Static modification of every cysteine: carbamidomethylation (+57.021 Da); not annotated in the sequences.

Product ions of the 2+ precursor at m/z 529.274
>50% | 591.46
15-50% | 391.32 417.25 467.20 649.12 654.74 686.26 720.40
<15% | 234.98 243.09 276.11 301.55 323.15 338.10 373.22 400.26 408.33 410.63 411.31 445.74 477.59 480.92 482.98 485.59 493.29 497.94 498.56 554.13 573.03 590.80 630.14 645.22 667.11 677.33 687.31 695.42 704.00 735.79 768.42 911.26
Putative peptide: [Gln->pyro-Glu]-QILESIDEK - 0.99
Explained intensity: 49% | Bond coverage: 7 of 8 | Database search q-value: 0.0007 | Protein match: Lipoamide acyltransferase component of branched-chain alpha-keto acid dehydrogenase complex (bfmBB, P37942) | Location: 412-420 | Taxon: Bacillus subtilis | Measured neutral mass: 1056.533 Da
Assignments: 276.11 is y2; 338.10 is b3; 373.22 is y3-H2O; 391.32 is y3; 408.33 is y7-H2O^2+; 417.25 is y7^2+; 467.20 is b4; 554.13 is b5; 591.46 is y5; 720.40 is y6; 911.26 is b8

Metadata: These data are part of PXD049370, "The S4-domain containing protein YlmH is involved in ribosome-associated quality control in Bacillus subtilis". Origin (species): Bacillus subtilis subsp. subtilis str. 168. Sample conditions: strain: 168; material: cells; medium: LB; extract: anti-FLAG affinity pull-down, in-gel tryptic digest. Enzyme: trypsin. The mass spectrometer was Q Exactive Plus. MS2 resolution: low (0.5 m/z tolerance).